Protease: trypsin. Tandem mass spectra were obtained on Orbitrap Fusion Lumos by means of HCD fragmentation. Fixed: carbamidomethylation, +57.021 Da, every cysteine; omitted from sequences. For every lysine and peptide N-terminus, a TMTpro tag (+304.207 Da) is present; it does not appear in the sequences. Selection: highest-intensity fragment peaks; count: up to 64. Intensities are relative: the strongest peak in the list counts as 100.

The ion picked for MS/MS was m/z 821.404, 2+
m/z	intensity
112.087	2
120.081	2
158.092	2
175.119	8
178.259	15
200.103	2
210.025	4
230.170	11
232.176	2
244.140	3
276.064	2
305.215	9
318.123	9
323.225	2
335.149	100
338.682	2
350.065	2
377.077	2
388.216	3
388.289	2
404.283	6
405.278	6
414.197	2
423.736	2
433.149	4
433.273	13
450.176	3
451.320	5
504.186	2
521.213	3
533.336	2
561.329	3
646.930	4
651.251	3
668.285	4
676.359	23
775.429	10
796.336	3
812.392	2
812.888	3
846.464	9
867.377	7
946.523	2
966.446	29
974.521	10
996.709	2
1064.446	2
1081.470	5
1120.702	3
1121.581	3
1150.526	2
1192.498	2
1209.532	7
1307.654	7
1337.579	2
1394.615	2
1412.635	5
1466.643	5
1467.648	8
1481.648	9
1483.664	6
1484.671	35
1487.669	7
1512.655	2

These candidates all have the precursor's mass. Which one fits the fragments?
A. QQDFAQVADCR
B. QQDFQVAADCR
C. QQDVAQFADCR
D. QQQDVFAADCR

C = QQDVAQFADCR.

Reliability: almost certain, 99%
What each peak is:
m/z 112.087: immonium R-NH3
m/z 120.081: immonium F
m/z 158.092: y1-NH3
m/z 175.119: y1
m/z 200.103: internal AQ
m/z 276.064: internal DC
m/z 305.215: intact tag
m/z 318.123: y2-NH3
m/z 335.149: y2
m/z 405.278: a1
m/z 414.197: internal QDVA
m/z 433.149: y3-NH3
m/z 433.273: b1
m/z 450.176: y3
m/z 504.186: y4-NH3
m/z 521.213: y4
m/z 533.336: a2
m/z 561.329: b2
m/z 651.251: y5-NH3
m/z 668.285: y5
m/z 676.359: b3
m/z 775.429: b4
m/z 796.336: y6
m/z 812.392: parent-H2O 2+
m/z 812.888: parent-NH3 2+
m/z 846.464: b5
m/z 867.377: y7
m/z 946.523: a6
m/z 966.446: y8
m/z 974.521: b6
m/z 1064.446: y9-NH3
m/z 1081.470: y9
m/z 1121.581: b7
m/z 1192.498: y10-NH3
m/z 1209.532: y10
m/z 1307.654: b9